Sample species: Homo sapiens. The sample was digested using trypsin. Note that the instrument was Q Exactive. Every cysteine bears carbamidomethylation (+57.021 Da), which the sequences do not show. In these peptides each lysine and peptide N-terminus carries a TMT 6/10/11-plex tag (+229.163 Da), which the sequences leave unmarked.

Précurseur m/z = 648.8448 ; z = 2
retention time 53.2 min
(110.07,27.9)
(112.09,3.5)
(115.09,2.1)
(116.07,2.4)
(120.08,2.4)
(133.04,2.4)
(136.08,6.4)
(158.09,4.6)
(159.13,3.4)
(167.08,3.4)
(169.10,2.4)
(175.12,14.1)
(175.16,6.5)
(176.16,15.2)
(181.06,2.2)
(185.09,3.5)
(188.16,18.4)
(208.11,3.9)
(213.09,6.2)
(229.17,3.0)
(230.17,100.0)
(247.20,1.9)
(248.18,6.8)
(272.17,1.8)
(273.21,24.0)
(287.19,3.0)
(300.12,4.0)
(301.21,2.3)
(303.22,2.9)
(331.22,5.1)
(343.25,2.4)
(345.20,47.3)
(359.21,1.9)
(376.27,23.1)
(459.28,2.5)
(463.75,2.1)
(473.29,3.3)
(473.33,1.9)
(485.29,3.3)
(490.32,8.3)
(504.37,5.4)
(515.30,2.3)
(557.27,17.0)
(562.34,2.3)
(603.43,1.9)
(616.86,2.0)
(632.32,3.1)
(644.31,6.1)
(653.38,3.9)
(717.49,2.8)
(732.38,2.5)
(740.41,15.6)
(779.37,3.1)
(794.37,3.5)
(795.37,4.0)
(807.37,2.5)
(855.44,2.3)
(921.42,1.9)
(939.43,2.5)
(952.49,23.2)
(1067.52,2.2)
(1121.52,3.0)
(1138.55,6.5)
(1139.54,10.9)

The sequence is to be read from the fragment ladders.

For precursor m/z 648.8448 and charge 2+: neutral mass 1295.675 Da.

Take water plus a proton (19.018) as the start and read the y series from the C-terminus:
y1 376.27: +357.25 = K(+229.16)
y2 490.32: +114.05 = N
y3 653.38: +163.06 = Y
y4 740.41: +87.03 = S
y5 855.44: +115.03 = D
y6 952.49: +97.05 = P
How far from the last y ion to MH+? 344.19 = D with the terminal +229.16

Here is the b series, read from the N-terminus and starting from a proton (1.007):
b1 345.20: +344.19 = D with the terminal +229.16
b3 557.27: +212.07 = a gap that fits D + P (order open)
b4 644.31: +87.04 = S
b5 807.37: +163.06 = Y
b6 921.42: +114.05 = N
How far from the last b ion to MH+ minus water? 357.25 = K(+229.16)

The match is DPDSYNK (calculated mass 1295.676 Da).

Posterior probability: 0.99
Matched peaks: 230.17 (tag ion); 345.20 (b1); 952.49 (y6); 376.27 (y1); 557.27 (b3); 740.41 (y4); 490.32 (y2); 136.08 (Y immonium); 644.31 (b4); 300.12 (int. PDS); 653.38 (y3); 473.29 (y2-NH3); 779.37 (a5); 807.37 (b5); 855.44 (y5); 921.42 (b6)